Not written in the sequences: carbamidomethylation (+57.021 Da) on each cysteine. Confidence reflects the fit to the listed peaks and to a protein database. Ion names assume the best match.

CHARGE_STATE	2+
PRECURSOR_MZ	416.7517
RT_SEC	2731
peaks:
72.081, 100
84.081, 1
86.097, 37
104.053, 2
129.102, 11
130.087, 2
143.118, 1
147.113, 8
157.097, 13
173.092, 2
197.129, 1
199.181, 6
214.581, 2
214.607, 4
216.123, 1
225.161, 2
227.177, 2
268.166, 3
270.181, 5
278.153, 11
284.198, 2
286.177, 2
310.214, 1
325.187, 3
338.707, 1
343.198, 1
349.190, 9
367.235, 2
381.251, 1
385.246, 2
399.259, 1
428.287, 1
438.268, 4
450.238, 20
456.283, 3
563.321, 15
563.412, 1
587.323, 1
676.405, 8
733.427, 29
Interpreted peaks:
y1 +K 147.113
y2 +M 278.153
y3 +A 349.190
y4 +T 450.238
y5 +I 563.321
y6 +L 676.405
y6++ 338.707
y7 +G 733.427
b2 +VG 157.097
b3 +L 270.181
y1-NH3 130.087
a2 129.102
TA internal 173.092
LI-CO internal 199.181
LI internal 227.177
ITA-H2O internal 268.166
GLI internal 284.198
ITA internal 286.177
GLIT internal 385.246
LITA internal 399.259
imm. V 72.081
imm. K-NH3 84.081
imm. L/I 86.097
imm. M 104.053
Likeliest peptide: VGLITAMK
How sure: 99%
Formula: C37H69N9O10S; Theoretical neutral mass: 831.4888 Da; Precursor mass error: +0.0 ppm; Intensity explained: 91%; Protein match: Exodeoxyribonuclease 1 (EXO1, P39875); Location: 235-242

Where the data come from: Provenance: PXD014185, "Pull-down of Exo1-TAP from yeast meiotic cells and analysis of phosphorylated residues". organism=Saccharomyces cerevisiae. The sample: strain: VBD2070; material: meiotic cells; genotype: ndt80 deletion, Exo1-TAP, inducible CDC5; treatment: CDC5 induction; time: 8 h 15 min in meiosis (1 h 15 min after CDC5 induction); medium: sporulation medium; extract: Exo1-TAP pull-down, excised gel band. The digest was prepared with trypsin. The mass spectrometer used was Q Exactive HF-X, with HCD as the fragmentation method.